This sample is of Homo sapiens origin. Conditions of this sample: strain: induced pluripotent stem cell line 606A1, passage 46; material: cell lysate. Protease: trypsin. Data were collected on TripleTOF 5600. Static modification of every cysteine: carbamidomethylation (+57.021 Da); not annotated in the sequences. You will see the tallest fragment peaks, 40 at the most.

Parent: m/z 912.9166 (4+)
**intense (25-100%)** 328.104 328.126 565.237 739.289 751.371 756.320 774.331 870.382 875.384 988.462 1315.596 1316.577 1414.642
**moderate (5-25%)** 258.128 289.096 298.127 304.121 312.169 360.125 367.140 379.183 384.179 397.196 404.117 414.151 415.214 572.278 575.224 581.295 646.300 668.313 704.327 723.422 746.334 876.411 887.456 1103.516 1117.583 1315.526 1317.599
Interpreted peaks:
| m/z | ion |
|---|---|
| 1315.596 | y(11) |
| 756.320 | b(7)-H2O |
| 875.384 | y(7) |
| 565.237 | y(4) |
| 870.382 | b(8)-NH3 |
| 988.462 | y(8) |
| 1414.642 | y(12) |
| 774.331 | b(7) |
| 746.334 | a(7) |
| 1103.516 | y(9) |
| 646.300 | y(5)-H2O |
Leading candidate: QDESNTVICQDSTVTSDLLQVPDDLPNVCEEK
ID confidence: uncertain, 60%
Neutral mass: 3647.637 Da